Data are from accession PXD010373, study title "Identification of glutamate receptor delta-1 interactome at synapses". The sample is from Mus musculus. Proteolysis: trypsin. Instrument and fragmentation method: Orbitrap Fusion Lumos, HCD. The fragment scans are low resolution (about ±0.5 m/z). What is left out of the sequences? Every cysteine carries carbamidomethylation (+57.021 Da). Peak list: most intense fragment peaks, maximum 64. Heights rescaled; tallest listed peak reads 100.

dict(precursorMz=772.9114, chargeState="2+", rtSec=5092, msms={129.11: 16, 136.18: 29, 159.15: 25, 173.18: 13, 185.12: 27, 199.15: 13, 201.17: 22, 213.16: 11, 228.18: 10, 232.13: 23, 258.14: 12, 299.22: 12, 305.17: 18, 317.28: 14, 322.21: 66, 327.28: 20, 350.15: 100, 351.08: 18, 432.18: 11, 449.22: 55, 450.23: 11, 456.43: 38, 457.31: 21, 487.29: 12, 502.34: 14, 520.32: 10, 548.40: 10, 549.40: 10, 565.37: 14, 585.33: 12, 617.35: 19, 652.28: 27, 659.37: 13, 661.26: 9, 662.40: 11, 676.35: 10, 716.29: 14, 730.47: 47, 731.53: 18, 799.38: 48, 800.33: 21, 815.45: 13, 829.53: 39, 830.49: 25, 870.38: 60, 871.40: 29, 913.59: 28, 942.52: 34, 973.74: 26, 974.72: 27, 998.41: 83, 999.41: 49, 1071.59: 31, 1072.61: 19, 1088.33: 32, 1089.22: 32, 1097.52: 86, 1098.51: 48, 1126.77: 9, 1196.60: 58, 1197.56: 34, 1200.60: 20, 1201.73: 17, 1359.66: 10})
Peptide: SGSLEELVLDNAGLK
How sure: 90%
Modified residues: none; Molecular formula: C66H113N17O25; Monoisotopic mass: 1543.8094 Da; Mass error: -0.7 ppm; Bond coverage: 9 of 14; Source protein: Capping protein, Arp2/3 and myosin-I linker protein 3 (Carmil3, Q3UFQ8); Organism: Mus musculus; Residues the ladder does not order: S1-S3, N11-A12, G13-K15
Peaks accounted for: 317.28 -> y3+, 502.34 -> y5+, 617.35 -> y6+, 730.47 -> y7+, 829.53 -> y8+, 942.52 -> y9+, 1071.59 -> y10+, 1200.60 -> y11+, 232.13 -> b3+, 716.29 -> b7+, 815.45 -> b8+, 129.11 -> y1-H2O+, 299.22 -> y3-H2O+, 327.28 -> b4-H2O+, 585.33 -> b6-H2O+, 731.53 -> y7+ isotope, 830.49 -> y8+ isotope, 1072.61 -> y10+ isotope, 1201.73 -> y11+ isotope